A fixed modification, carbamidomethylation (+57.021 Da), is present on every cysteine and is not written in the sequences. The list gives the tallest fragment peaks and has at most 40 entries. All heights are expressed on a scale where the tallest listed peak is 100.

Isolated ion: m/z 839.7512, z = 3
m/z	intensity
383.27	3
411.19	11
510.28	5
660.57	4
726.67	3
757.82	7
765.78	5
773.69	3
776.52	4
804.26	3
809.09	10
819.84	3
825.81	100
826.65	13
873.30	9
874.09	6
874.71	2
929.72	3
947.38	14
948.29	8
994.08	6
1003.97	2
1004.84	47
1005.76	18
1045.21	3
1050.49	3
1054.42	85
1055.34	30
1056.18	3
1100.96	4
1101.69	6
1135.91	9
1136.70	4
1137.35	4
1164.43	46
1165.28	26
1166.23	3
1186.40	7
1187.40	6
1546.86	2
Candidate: [+43.0058]-FGYVDFESAEDLEKALELTGLK
Match probability: 0.85
Error: -0.2 ppm
Explained intensity: 51%
Neutral mass: 2516.232 Da
Peak annotations:
383.27	3	a3
411.19	11	b3
510.28	5	b4
660.57	4	y6
726.67	3	none
757.82	7	none
765.78	5	y14(2+)
773.69	3	none
776.52	4	y21(3+)
804.26	3	none
809.09	10	y15(2+)
819.84	3	none
825.81	100	none
826.65	13	none
873.30	9	none
874.09	6	none
874.71	2	none
929.72	3	b16(2+)
947.38	14	y17(2+)
948.29	8	none
994.08	6	b17(2+)
1003.97	2	none
1004.84	47	y18(2+)
1005.76	18	none
1045.21	3	y19-H2O(2+)
1050.49	3	b18(2+)
1054.42	85	y19(2+)
1055.34	30	none
1056.18	3	none
1100.96	4	b19(2+)
1101.69	6	y10
1135.91	9	y20(2+)
1136.70	4	none
1137.35	4	none
1164.43	46	y21(2+)
1165.28	26	none
1166.23	3	none
1186.40	7	b21(2+)
1187.40	6	none
1546.86	2	none

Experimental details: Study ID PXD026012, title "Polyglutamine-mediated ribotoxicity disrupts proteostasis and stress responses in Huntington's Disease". Organisms in this study: Homo sapiens and Mus musculus. The study asks how polyglutamine-expanded huntingtin disrupts translation, leading to ribosome pausing, collisions and eIF5A depletion in Huntington's disease models. Proteomics was done on isolated polysomes, including RNase-digested polysomes, and on detergent-resistant aggregate fractions from HD mouse brain and cultured cells. Conditions of this sample: method: CID, ion trap MS/MS peak list (MaxQuant). Peptides were produced with trypsin as the protease. Fragment masses are of low resolution, good to about 0.5 m/z.